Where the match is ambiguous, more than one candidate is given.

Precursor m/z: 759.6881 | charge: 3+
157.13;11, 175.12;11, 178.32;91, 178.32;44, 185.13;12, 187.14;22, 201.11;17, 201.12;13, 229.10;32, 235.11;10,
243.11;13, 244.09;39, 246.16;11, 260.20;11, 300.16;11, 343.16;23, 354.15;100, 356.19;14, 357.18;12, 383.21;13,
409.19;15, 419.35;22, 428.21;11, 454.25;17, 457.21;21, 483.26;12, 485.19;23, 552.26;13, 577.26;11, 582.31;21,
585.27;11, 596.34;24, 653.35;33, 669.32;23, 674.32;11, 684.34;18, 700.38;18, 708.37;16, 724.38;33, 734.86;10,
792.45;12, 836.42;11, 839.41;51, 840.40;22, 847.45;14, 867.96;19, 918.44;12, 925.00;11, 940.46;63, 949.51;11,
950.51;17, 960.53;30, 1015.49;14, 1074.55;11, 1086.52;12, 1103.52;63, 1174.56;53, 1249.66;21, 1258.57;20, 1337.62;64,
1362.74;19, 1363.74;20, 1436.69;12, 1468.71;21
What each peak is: 354.15 b3; 1337.62 y12; 1103.52 y10; 940.46 y9; 1174.56 y11; 839.41 y8; 244.09 int(DQ); 653.35 y6; 724.38 y7; 229.10 a2; 669.32 y12^2; 343.16 int(DQV); 485.19 b4; 457.21 int(PMID); 582.31 y5; 684.34 int(PMIDQV); 454.25 y4; 383.21 y3; 552.26 y10^2; 357.18 int(IDQ); 1436.69 y13; 674.32 y18^3; 585.27 int(PMIDQ); 175.12 y1; 246.16 y2; 235.11 int(YA)
Candidate: C[Pyro-carbamidomethyl]LPMIDQVYAYTDAAQAHAR
Probability correct: 70%

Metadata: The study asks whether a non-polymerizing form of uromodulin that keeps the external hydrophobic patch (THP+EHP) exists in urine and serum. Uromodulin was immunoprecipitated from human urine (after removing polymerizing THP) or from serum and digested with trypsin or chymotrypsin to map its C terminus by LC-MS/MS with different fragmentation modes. Recorded for this sample: organism: Homo sapiens; method: Orbitrap Fusion Lumos, trypsin digest, EThcD. For digestion, trypsin was used. Fragmentation mode: HCD.